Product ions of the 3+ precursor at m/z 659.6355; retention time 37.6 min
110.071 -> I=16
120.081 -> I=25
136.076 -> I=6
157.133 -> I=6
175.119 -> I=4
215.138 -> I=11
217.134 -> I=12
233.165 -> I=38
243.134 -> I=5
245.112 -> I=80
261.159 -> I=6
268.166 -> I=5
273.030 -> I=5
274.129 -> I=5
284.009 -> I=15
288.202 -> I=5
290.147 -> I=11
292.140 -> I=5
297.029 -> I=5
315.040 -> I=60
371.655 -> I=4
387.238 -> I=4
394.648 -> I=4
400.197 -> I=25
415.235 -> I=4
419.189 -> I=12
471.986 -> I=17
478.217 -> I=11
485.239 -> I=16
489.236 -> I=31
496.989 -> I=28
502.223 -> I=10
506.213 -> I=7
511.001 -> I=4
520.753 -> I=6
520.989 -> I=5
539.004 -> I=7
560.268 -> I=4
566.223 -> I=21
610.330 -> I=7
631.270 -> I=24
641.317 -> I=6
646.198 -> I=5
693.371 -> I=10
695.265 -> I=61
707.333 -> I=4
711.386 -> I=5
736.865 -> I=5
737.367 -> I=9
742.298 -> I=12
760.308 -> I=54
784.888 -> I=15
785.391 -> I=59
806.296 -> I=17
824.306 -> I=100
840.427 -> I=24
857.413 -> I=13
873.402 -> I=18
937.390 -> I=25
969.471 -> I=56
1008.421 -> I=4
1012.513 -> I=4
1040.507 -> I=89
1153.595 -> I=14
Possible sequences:
1. YVHPLTEEAIEEM(+15.99)ERD (0.99)
PTMs: oxidation on M13; Calculated monoisotopic mass: 1975.8833 Da; Error: +0.7 ppm; Neutral mass: 1975.885 Da
Annotation:
  110.071 immonium H
  136.076 immonium Y
  215.138 int LT
  243.134 int IE
  290.147 y2
  400.197 b3
  419.189 y3
  485.239 b8^2
  502.223 y4-CH4SO
  520.753 b9^2
  566.223 y4
  610.330 b5
  631.270 y5-CH4SO
  641.317 int PLTEEA
  693.371 b6-H2O
  695.265 y5
  711.386 b6
  760.308 y6-CH4SO
  806.296 y6-H2O
  824.306 y6
  840.427 b7
  937.390 y7
  969.471 b8
  1008.421 y8
  1012.513 a9
  1040.507 b9
  1153.595 b10

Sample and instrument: Source organism: Homo sapiens. The fragments were produced by HCD.